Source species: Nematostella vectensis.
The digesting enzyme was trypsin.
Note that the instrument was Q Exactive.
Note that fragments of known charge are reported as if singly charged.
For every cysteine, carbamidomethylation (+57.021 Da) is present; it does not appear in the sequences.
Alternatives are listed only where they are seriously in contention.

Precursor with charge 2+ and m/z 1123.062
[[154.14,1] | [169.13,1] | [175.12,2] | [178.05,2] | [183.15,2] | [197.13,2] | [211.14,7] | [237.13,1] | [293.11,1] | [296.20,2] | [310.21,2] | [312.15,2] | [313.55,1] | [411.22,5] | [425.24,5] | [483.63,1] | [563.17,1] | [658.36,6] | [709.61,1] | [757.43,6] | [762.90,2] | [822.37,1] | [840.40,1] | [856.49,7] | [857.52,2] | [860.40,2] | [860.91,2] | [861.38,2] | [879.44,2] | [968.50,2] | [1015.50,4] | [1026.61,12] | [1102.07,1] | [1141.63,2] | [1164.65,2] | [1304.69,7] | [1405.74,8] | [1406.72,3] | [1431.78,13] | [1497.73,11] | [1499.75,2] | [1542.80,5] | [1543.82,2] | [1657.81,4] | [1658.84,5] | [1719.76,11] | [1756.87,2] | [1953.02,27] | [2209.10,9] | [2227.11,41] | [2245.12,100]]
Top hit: EYPVVDHTYDAVVVGAGGAGLR - 0.99
Mods: none
Chemical formula: C100H153N27O32
Theoretical neutral mass: 2244.1175 Da
Intensity explained: 58%
Bond coverage: 11 of 21
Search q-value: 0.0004
Protein's organism: Nematostella vectensis
Measured neutral mass: 2244.109 Da
Labelled peaks:
ion	m/z
parent	2245.12
y20	1953.02
y12	1026.61
y15	1405.74
y14	1304.69
y10	856.49
y8	658.36
y9	757.43
y16	1542.80
int PVVD	411.22
y17	1657.81
y13	1141.63
y1	175.12
int PVV	296.20
y20-NH3²⁺	968.50
y16-H2O²⁺	762.90
b7-H2O	822.37
b2	293.11